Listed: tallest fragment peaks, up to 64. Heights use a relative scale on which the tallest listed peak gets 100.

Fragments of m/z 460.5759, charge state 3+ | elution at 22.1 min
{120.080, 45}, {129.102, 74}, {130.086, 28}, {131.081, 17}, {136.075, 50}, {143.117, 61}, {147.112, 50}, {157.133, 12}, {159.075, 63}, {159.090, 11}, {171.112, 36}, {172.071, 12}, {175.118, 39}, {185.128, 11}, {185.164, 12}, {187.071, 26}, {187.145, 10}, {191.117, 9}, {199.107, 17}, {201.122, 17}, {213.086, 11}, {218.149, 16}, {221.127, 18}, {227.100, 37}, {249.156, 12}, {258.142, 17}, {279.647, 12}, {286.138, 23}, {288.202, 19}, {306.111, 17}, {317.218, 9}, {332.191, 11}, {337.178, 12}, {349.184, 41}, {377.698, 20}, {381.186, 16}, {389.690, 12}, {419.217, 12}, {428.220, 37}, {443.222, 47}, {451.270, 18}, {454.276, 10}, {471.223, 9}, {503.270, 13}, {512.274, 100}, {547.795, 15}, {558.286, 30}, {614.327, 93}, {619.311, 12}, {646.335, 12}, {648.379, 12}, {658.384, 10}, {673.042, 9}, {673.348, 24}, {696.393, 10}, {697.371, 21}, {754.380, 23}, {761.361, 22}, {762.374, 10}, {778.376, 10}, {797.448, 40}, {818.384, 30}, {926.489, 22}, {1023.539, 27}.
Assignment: VADAPETELHAVK (very strong, 98%)
Mass error: -2.4 ppm | Cleavages seen: 9 of 12 | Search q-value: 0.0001 | Source protein: BTB domain-containing protein (kel-20, O61795) | Location: 591-603 | Measured neutral mass: 1378.706 Da | Order not shown by the fragments: V1-A2, E8-L9, A11-V12
Marked peaks: 147.11 (y1); 317.22 (y3); 454.28 (y4); 696.39 (y6); 797.45 (y7); 926.49 (y8); 1023.54 (y9); 512.27 (y9^2); 547.80 (y10^2); 171.11 (b2); 286.14 (b3); 129.10 (y1-H2O); 130.09 (y1-NH3); 503.27 (y9-H2O^2); 143.12 (a2); 258.14 (a3)

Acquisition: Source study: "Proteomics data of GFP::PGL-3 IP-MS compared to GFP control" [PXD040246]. The sample under study is from Caenorhabditis elegans. The sample: material: embryos; treatment: heat stress (26 °C); extract: GFP-Trap immunoprecipitation. Cleavage enzyme: trypsin. Instrument: Orbitrap Exploris 480; fragmentation: HCD.